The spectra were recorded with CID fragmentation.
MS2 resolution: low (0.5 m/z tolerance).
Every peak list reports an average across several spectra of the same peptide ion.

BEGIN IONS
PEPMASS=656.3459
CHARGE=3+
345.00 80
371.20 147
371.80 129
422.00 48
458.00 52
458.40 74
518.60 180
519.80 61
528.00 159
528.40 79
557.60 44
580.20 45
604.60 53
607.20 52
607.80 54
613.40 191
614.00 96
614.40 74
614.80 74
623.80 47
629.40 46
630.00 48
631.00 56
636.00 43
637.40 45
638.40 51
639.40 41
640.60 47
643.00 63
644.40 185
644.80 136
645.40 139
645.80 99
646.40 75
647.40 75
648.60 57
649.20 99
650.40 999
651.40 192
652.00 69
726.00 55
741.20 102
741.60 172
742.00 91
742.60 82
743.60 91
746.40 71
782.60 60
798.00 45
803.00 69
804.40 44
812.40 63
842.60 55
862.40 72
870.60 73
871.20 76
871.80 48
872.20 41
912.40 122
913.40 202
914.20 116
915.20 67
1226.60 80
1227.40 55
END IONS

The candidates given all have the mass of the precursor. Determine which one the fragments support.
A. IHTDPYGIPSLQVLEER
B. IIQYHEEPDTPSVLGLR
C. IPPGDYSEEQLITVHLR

Result: B, IIQYHEEPDTPSVLGLR. Matched fragment ions of the b and y series: 1 for A, 15 for B and 1 for C.

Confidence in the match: confident
Identified fragments: 371.20 is y7++; 422.00 is y8++; 458.40 is y4; 528.00 is y10++; 614.00 is b10++; 637.40 is b5-H2O; 638.40 is b5-NH3; 644.40 is y6; 650.40 is parent-H2O+++; 741.60 is y7; 842.60 is y8; 871.20 is y15++; 913.40 is b7; 1226.60 is b10; 1227.40 is b10 isotope